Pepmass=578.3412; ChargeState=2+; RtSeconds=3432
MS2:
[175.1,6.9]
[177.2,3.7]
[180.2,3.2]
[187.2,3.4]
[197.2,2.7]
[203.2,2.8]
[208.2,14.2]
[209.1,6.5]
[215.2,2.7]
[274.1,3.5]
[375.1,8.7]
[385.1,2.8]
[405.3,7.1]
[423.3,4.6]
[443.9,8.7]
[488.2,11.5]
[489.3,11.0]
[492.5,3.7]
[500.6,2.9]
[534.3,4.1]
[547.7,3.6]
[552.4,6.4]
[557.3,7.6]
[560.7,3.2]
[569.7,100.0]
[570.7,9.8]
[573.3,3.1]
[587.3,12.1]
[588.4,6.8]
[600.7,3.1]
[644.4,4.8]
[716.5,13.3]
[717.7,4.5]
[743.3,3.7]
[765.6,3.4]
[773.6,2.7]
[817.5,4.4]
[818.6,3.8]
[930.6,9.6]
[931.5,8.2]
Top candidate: QPLTEVLTVR
Probability: 99%
Alternatives: -
Elemental formula: C51H90N14O16
Calculated monoisotopic mass: 1154.6659 Da
Precursor error: +1.7 ppm
Share of listed intensity explained: 61%
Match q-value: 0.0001
Protein match: L,D-transpeptidase (KEC54_14920, A0A2N9AQX6)
Position in protein: 33-42
Peak labels: 175.1 y_1; 208.2 b_2-H2O; 274.1 y_2; 375.1 y_3; 423.3 b_4-NH3; 488.2 y_4; 552.4 b_5-NH3; 569.7 parent-H2O²⁺; 587.3 y_5; 716.5 y_6; 717.7 y_6 isotope; 817.5 y_7; 930.6 y_8

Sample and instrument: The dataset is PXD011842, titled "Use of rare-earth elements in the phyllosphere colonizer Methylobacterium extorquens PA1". The sample derives from Methylorubrum extorquens PA1. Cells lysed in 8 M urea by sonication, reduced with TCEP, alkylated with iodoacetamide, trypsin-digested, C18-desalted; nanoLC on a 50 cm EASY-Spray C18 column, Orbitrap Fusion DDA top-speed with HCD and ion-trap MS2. Peptides were generated by digestion with trypsin. Instrument = Orbitrap Fusion; fragmentation = HCD. The fragment scans are low resolution (about ±0.5 m/z).